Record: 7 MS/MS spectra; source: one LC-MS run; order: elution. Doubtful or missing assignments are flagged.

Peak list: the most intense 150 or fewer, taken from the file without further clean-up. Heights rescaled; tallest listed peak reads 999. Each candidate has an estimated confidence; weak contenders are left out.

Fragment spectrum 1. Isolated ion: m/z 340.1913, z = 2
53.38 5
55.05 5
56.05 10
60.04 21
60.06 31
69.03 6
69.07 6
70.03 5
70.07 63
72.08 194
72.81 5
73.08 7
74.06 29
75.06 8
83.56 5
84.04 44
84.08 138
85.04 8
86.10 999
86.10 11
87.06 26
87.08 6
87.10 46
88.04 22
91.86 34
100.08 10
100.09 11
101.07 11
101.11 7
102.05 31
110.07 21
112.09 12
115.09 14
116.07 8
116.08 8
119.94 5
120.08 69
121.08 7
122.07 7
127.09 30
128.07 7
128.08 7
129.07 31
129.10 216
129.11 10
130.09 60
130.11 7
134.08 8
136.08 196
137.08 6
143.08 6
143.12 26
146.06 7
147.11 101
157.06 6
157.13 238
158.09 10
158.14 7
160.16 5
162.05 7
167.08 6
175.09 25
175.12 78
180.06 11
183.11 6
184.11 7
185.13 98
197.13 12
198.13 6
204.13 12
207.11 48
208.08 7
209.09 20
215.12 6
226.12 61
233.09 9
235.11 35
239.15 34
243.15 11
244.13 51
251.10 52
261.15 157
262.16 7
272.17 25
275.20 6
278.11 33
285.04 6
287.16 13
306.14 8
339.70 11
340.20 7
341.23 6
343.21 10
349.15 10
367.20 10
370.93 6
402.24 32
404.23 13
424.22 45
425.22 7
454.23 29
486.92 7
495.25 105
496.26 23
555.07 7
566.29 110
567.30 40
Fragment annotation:
ion	m/z
y1	147.11
y2	204.13
y3	367.20
y4	424.22
y5	495.25
y6	566.29
b2	185.13
y1-H2O	129.10
y1-NH3	130.09
a2	157.13
int AG-CO	101.07
int AA-CO	115.09
int AG	129.07
int AA	143.08
int GYG	278.11
int AGYG	349.15
imm. K-NH3	84.08
imm. L/I	86.10
imm. K	101.11
imm. Y	136.08
y1-H2O isotope	130.11
imm. Y isotope	137.08
a2 isotope	158.14
y4 isotope	425.22
y5 isotope	496.26
y6 isotope	567.30
Top candidate: LAAGYGK
How sure: 90%
Lower-ranked matches: none
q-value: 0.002

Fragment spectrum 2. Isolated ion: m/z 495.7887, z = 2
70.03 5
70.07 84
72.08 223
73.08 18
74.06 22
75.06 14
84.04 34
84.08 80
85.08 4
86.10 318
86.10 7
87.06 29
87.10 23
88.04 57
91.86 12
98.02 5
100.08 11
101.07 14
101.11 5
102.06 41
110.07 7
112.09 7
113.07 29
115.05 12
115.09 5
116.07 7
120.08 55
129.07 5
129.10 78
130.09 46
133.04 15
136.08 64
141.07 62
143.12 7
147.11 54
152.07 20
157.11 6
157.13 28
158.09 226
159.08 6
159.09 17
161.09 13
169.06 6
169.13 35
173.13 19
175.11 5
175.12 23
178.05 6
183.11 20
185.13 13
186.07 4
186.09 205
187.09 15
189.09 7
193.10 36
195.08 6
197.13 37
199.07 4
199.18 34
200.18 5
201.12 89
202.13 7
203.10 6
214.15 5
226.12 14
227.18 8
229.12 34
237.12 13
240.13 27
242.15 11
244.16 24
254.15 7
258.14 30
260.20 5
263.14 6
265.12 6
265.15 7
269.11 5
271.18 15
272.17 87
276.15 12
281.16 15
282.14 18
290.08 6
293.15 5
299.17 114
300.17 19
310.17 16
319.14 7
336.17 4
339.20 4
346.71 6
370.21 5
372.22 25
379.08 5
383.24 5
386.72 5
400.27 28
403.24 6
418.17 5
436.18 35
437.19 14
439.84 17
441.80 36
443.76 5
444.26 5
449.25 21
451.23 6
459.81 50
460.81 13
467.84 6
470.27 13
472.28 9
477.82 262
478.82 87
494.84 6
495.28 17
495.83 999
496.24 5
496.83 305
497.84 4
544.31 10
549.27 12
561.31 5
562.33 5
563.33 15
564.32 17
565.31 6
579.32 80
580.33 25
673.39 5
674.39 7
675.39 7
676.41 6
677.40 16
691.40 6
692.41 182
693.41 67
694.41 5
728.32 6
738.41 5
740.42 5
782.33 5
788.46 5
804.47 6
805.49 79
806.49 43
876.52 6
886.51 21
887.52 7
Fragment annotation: no assignments
Top candidate: unidentified

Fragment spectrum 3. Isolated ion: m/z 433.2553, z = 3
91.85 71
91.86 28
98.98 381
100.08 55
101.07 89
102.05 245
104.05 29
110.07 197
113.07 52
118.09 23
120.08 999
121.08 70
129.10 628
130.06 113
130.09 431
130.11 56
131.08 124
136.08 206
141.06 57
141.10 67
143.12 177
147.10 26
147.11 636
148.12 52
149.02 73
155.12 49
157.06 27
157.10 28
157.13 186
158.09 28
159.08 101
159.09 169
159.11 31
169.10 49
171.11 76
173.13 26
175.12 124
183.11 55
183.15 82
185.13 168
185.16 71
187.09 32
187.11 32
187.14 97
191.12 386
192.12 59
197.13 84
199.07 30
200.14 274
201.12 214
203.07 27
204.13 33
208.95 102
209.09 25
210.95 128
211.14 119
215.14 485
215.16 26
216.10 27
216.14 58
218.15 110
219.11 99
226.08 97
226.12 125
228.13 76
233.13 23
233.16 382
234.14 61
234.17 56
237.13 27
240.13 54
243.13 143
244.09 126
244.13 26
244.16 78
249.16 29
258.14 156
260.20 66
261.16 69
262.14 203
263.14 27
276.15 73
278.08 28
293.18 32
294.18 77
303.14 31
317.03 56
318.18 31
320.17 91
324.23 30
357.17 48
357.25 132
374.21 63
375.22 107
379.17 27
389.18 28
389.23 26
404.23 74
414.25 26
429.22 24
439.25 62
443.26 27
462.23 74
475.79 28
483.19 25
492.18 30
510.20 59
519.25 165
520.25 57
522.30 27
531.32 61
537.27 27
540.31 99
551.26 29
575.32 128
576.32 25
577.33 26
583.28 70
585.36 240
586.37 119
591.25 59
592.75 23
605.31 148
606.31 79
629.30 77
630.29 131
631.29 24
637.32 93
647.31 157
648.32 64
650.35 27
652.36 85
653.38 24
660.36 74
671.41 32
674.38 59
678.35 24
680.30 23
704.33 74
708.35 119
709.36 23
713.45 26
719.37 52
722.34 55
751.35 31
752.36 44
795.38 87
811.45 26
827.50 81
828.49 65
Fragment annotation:
ion	m/z
y1	147.11
y2	262.14
y3	375.22
y5	585.36
y5(2+)	293.18
y6	713.45
y7	827.50
y7(2+)	414.25
b2	243.13
b3	357.17
y1-H2O	129.10
y1-NH3	130.09
a2	215.14
imm. E	102.05
y1-H2O isotope	130.11
y1 isotope	148.12
a2 isotope	216.14
b2 isotope	244.13
y2 isotope	263.14
y5 isotope	586.37
Top candidate: LENINKPLIDK picked at isotope +1
How sure: 99%
Lower-ranked matches: none
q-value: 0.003

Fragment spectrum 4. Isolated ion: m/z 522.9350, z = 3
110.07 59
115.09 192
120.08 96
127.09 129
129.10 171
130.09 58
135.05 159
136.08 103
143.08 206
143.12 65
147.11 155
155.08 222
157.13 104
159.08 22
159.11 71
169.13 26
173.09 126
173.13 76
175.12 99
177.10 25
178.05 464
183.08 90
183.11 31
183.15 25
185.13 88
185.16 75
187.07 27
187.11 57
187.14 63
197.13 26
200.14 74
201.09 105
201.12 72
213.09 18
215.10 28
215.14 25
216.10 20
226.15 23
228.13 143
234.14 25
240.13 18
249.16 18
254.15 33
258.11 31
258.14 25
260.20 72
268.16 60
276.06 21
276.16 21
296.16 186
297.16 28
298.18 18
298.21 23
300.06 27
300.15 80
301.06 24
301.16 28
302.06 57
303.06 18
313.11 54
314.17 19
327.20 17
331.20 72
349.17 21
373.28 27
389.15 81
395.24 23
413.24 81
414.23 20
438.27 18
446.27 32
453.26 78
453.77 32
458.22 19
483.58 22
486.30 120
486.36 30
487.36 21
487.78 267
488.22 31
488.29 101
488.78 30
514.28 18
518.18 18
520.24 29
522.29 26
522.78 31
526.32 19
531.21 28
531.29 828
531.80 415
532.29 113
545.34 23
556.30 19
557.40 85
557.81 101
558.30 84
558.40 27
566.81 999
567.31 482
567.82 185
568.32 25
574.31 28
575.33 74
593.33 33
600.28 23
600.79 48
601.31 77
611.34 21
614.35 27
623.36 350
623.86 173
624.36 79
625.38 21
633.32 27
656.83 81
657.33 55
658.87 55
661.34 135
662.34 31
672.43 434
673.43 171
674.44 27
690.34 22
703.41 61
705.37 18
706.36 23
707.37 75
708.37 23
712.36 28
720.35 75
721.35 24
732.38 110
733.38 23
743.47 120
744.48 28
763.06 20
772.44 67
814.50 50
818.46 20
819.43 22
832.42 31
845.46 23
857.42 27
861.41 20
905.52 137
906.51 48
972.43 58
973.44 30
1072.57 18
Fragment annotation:
ion	m/z
y1	147.11
y3	349.17
y5	520.24
y6	633.32
y7	720.35
y8	857.42
y9	972.43
y11(2+)	600.28
y12(2+)	656.83
y13(2+)	706.36
b2	155.08
b3	254.15
y1-H2O	129.10
y1-NH3	130.09
a2	127.09
a3	226.15
imm. H	110.07
y11(2+) isotope	600.79
y12(2+) isotope	657.33
y7 isotope	721.35
y9 isotope	973.44
Top candidate: GPVLNIDHSLNGSDK picked at isotope +1
How sure: 90%
Lower-ranked matches: none
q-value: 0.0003

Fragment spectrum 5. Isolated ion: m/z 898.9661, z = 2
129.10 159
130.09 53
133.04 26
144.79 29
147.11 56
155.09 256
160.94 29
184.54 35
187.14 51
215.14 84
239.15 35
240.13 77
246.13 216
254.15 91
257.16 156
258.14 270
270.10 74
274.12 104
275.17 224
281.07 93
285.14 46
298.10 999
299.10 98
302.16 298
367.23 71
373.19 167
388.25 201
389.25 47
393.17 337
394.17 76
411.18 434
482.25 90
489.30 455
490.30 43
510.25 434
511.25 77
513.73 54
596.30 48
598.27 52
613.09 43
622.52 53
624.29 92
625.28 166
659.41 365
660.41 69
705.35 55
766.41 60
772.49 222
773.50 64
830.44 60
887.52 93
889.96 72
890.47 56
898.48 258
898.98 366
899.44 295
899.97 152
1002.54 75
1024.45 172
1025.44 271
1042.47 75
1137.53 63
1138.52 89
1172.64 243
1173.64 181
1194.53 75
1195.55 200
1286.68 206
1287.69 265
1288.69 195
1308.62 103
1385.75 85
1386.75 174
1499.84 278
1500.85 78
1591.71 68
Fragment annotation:
ion	m/z
y1	147.11
y2	275.17
y3	388.25
y4	489.30
y6	659.41
y7	772.49
y8	887.52
y9	1002.54
y11	1172.64
y12	1287.69
y13	1386.75
y14	1499.84
y15(2+)	830.44
b2	298.10
b3	411.18
b4	510.25
b5	625.28
b9	1025.44
b10	1138.52
b11	1195.55
b11(2+)	598.27
b12	1308.62
b13(2+)	705.35
y1-H2O	129.10
y1-NH3	130.09
y2-H2O	257.16
y2-NH3	258.14
b3-H2O	393.17
a2	270.10
a4	482.25
precursor-H2O(2+)	889.96
int IT-CO	187.14
int IT	215.14
int C[Carbamidomethyl]L-CO	246.13
int C[Carbamidomethyl]L	274.12
imm. C(cam)	133.04
b2 isotope	299.10
y3 isotope	389.25
b3-H2O isotope	394.17
b4 isotope	511.25
y7 isotope	773.50
precursor-H2O(2+) isotope	890.47
y11 isotope	1173.64
y12 isotope	1288.69
y14 isotope	1500.85
Top candidate: HC[Carbamidomethyl]LVN[Deamidated]GLDDIGITLQK
How sure: 99%
Lower-ranked matches: none
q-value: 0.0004

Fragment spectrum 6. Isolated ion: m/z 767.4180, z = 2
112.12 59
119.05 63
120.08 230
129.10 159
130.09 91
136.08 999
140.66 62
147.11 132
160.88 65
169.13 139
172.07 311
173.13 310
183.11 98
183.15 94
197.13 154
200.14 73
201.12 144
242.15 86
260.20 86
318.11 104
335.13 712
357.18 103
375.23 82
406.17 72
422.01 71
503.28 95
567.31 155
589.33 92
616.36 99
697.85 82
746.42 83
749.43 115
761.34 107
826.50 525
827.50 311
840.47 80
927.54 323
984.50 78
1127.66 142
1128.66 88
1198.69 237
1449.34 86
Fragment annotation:
ion	m/z
y1	147.11
y2	260.20
y3	375.23
y4	503.28
y5	616.36
y7	826.50
y8	927.54
y10	1127.66
y11	1198.69
b2	172.07
b3	335.13
b4	406.17
y1-H2O	129.10
y1-NH3	130.09
b3-NH3	318.11
int SL-CO	173.13
int SL-H2O	183.11
int SL	201.12
int LQ	242.15
int LQD	357.18
int PLLQD	567.31
imm. Y	136.08
y7 isotope	827.50
y10 isotope	1128.66
Top candidate: NGYASLTPLLQDLK picked at isotope +1
How sure: 99%
Lower-ranked matches: none
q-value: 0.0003

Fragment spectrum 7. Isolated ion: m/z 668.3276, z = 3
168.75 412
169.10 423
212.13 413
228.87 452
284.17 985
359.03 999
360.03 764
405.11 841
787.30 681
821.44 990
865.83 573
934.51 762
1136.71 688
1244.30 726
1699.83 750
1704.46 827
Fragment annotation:
ion	m/z
y2	284.17
y6	821.44
y7	934.51
b3	405.11
b7	787.30
int PA	169.10
Top candidate: C[Carbamidomethyl]EDLPDGPALLYNFIHK picked at isotope +1
How sure: 90%
Lower-ranked matches: none
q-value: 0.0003

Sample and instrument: Organism: Saccharomyces cerevisiae. Benchmark study testing how statistical analysis affects the detection of differentially abundant proteins in label-free LC-MS/MS. Four samples with a constant yeast tryptic digest background were spiked with six proteins at different known amounts, and each sample was analysed in three acquisitions. This project holds the OpenMS analysis exported to mzTab. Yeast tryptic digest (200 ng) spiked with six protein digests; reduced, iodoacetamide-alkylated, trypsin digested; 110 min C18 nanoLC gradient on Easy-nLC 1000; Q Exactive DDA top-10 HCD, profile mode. Conditions of this sample: strain: S288c (ATCC 204508); material: tryptic digest of whole cells with spiked-in protein digests; spike-in mixture: sample 1. Proteins were subjected to digestion with trypsin. Spectra were recorded on Q Exactive using HCD fragmentation.